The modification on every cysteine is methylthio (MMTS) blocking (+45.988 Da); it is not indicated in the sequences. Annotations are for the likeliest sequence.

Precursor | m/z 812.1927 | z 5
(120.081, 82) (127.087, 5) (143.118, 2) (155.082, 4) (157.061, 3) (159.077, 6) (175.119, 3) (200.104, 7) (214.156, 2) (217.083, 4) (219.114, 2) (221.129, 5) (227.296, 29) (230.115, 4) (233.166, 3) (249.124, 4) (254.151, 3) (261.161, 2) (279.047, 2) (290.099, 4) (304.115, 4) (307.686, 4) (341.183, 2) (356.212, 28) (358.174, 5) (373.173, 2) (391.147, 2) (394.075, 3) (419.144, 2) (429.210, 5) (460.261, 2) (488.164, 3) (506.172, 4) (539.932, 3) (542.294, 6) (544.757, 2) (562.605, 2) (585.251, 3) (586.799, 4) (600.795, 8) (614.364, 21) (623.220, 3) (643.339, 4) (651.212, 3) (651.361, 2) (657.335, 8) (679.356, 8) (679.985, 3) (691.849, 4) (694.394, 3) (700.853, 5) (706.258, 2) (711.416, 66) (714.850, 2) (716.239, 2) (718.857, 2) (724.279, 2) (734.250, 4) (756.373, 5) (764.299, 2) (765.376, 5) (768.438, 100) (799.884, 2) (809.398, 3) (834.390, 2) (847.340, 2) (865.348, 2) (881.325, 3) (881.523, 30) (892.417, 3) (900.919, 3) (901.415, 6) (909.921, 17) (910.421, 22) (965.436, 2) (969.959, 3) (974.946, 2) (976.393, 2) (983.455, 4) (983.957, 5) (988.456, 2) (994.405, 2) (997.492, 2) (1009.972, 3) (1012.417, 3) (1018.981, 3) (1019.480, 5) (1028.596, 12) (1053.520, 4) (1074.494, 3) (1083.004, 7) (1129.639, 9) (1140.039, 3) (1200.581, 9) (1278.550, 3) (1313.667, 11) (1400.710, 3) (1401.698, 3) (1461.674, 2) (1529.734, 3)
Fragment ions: 175.119 y1 +R | 614.364 y6 | 307.686 y6++ | 711.416 y7 +P | 356.212 y7++ | 768.438 y8 +G | 881.523 y9 +I | 1028.596 y10 +F | 1129.639 y11 +T | 159.077 b2 +TG | 230.115 b3 +A | 358.174 b4 +Q | 429.210 b5 +A | 542.294 b6 +I | 679.356 b7 +H | 1053.520 b11 | 1200.581 b12 +F | 600.795 b12++ | 1313.667 b13 +L | 657.335 b13++ | 1400.710 b14 +S | 700.853 b14++ | 1529.734 b15 +E | 765.376 b15++ | 909.921 b18++ +SSD | 983.455 b19++ +F | 1018.981 b20++ +A | 1083.004 b21++ +Q | 694.394 y7-NH3 | 691.849 b14-H2O++ | 756.373 b15-H2O++ | 799.884 b16-H2O++ | 900.919 b18-H2O++ | 901.415 b18-NH3++ | 974.946 b19-NH3++ | 1009.972 b20-H2O++ | 1074.494 b21-NH3++ | 651.361 a7 | 127.087 int(PG-CO) | 155.082 int(PG) | 200.104 int(AQ) | 217.083 int(SE) | 219.114 int(FA) | 221.129 int(TF-CO) | 233.166 int(FL-CO) | 249.124 int(TF) | 261.161 int(FL) | 279.047 int(CE) | 290.099 int(SSD) | 304.115 int(SES) | 373.173 int(DSGL) | 391.147 int(QLC) | 394.075 int(CED) | 419.144 int(ESSD) | 120.081 imm(F) | 910.421 b18++ iso1 | 983.957 b19++ iso1 | 1019.480 b20++ iso1
Peptide matches:
1) TGAQAIHPGYGFLSESSDFAQLCEDSGLTFIGPPASAIR [90%]
Calculated mass: 4055.9034 Da; Backbone bonds with an ion: 22 of 38; Precursor neutral mass: 4055.927 Da; Residues the ladder does not order: T1-G2, P8-G11, S16-D18, L22-L28, P34-I38

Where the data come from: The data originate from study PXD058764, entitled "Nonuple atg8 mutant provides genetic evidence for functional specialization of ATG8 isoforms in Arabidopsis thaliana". organism=Arabidopsis thaliana. The peptides result from digestion with trypsin. Note that the data were acquired on Orbitrap Exploris 480 with HCD fragmentation.